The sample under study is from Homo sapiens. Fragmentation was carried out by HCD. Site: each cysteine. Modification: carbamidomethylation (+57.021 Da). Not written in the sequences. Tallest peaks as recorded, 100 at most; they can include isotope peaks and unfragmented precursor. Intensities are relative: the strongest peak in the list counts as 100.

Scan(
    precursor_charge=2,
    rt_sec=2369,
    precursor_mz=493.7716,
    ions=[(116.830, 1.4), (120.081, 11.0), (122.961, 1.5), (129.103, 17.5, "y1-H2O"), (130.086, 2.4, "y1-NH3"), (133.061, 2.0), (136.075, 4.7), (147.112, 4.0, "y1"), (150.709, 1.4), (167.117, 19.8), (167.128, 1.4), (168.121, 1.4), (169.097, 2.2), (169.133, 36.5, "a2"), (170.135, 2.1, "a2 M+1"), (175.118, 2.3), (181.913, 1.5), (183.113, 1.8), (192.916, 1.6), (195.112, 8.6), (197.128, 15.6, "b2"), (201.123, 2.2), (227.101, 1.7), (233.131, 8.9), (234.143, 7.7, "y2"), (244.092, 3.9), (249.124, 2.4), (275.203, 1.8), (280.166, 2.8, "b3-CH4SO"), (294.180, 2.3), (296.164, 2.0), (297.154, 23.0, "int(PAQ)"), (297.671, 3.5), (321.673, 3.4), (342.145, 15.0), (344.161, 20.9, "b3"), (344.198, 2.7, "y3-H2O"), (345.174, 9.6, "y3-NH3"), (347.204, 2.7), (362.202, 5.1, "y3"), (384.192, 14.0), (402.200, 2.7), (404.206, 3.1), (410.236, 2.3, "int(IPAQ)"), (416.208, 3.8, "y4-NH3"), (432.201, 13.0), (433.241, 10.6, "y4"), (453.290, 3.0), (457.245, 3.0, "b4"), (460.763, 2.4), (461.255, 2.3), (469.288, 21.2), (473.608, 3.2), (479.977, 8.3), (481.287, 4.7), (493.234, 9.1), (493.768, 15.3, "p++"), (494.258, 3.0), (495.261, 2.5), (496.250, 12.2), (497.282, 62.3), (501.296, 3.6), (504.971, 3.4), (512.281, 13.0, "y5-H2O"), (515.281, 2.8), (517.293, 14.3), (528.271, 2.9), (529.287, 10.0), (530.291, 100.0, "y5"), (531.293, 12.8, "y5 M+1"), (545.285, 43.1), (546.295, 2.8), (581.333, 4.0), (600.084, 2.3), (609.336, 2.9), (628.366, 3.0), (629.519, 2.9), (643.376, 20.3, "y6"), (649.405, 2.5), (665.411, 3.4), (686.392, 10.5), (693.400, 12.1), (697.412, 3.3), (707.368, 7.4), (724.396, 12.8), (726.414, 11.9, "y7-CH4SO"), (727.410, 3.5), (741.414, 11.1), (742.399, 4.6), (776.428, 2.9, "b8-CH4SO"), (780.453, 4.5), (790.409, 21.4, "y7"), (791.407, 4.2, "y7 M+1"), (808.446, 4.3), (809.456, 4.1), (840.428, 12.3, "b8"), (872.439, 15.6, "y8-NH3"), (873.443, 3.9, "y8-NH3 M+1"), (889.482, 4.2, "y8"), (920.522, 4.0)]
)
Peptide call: PVM[Oxidation]IPAQSK
Conf.: 99%
Organism: Homo sapiens
Observed mass: 985.529 Da